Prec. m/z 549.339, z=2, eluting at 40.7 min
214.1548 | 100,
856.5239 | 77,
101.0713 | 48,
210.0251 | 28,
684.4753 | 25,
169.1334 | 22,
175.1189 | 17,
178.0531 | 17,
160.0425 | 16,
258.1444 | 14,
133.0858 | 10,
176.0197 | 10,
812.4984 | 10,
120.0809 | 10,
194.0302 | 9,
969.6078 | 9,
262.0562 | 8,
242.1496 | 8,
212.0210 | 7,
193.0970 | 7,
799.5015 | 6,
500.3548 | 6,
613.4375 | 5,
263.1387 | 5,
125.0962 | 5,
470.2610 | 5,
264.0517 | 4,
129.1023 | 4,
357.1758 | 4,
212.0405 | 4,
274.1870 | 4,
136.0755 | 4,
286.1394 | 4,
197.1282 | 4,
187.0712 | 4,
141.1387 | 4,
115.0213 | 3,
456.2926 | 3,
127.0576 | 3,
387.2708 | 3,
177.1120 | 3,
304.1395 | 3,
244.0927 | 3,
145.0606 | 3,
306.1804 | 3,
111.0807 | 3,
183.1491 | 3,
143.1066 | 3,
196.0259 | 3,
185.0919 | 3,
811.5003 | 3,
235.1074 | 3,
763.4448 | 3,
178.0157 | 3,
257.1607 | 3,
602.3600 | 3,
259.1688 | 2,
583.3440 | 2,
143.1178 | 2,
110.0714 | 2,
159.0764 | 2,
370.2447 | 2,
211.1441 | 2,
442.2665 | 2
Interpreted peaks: y1 +R at 175.1189, y2 +V at 274.1870, y3 +L at 387.2708, y4 +L at 500.3548, y5 +L at 613.4375, y6 +A at 684.4753, y7 +D at 799.5015, y8 +G at 856.5239, y9 +I at 969.6078, b2 +[+57.0215]-AI at 242.1496, y2-NH3 at 257.1607, y3-NH3 at 370.2447, a1 at 101.0713, a2 at 214.1548, int(DA-CO) at 159.0764, int(DA) at 187.0712, int(GDA) at 244.0927, int(IGD) at 286.1394, int(IGDA) at 357.1758
Matches:
* [+57.0215]-AIGDALLLVR 0.85
Modified residues: carbamidomethylation on the N-terminus; Molecular formula: C49H88N14O14; Theoretical neutral mass: 1096.6604 Da; Measured neutral mass: 1096.663 Da

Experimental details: Derived from Macrostomum lignano. Conditions of this sample: strain: DV1; material: adhesive footprints. enzyme=trypsin. Instrument used: Q Exactive. Fragmentation used: HCD.